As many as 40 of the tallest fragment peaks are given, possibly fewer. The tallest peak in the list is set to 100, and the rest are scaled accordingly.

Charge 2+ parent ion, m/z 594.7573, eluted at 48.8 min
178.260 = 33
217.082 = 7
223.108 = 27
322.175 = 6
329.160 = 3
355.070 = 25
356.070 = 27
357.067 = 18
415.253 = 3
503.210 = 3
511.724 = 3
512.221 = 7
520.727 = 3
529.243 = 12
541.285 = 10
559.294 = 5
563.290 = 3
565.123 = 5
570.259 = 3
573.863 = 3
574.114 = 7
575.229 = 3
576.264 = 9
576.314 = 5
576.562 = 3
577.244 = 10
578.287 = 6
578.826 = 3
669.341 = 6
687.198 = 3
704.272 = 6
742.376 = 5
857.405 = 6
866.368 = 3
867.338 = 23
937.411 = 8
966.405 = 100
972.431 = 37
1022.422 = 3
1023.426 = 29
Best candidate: SEDDKEYVGF
Probability: 0.99
Close rivals: none in contention
Modifications: none; Elemental formula: C52H73N11O21; Theoretical neutral mass: 1187.4982 Da; Error: +1.5 ppm; Matched intensity: 54%; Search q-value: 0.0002; Protein match: Septin-4 (SEPTIN4, O43236); Residues: 118-127; Protein's organism: Homo sapiens
Labelled peaks: b2 217.082 | y2 223.108 | y3 322.175 | b9-18^2 503.210 | b9^2 512.221 | b5 575.229 | b6 704.272 | y6 742.376 | y7 857.405 | b7 867.338 | b8 966.405 | y8 972.431 | b9 1023.426

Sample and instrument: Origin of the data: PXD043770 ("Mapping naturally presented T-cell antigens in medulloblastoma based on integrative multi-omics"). Sampled organism(s): Homo sapiens. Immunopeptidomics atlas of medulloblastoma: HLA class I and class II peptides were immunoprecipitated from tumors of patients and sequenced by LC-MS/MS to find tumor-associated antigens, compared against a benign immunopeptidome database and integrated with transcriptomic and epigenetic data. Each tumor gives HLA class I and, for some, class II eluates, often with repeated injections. Sample details: material: brain tumor tissue; clinical group: medulloblastoma; extract: HLA class I immunoprecipitation (W6/32). No enzymatic digestion preceded the measurement of these peptides. These are CID spectra acquired on Orbitrap Fusion Lumos.